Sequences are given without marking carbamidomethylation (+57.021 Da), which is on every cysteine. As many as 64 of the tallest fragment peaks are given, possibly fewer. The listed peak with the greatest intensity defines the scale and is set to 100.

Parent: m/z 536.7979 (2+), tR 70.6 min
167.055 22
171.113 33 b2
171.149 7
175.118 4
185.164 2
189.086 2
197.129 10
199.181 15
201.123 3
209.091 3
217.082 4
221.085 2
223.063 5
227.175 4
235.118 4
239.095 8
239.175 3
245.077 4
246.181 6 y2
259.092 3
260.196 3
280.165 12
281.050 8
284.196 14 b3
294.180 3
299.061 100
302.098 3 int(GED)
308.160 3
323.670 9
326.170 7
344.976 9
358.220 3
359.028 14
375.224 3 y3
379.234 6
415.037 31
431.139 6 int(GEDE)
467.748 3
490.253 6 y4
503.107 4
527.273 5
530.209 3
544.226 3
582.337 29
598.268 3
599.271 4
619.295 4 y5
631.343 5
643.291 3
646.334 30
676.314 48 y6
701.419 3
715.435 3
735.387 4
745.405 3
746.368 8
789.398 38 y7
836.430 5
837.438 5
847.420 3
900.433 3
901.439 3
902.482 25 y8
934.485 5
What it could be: {"AVIIGEDEVK": "99%"}
Theoretical neutral mass: 1071.5812 Da; Precursor mass error: +0.1 ppm; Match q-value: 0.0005; Protein match: Histidine--tRNA ligase (hisS, O66522); Location: 372-381; Residues whose order the peaks leave open: A1-V2, V9-K10

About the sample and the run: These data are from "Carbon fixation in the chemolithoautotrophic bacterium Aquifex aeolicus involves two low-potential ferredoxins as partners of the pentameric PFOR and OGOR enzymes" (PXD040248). Taxon: Aquifex aeolicus. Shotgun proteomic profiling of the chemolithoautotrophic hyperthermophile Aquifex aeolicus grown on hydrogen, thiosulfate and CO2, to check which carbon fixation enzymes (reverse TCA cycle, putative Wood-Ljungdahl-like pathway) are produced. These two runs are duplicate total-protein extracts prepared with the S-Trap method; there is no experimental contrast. Experimental condition: strain: VF5; material: cells; medium: SME mineral medium with thiosulfate under H2/CO2; time: late exponential phase; extract: total protein extract (5% SDS), S-Trap digestion. For digestion, trypsin was used. The fragmentation method was HCD, and the measurements were made on Q Exactive.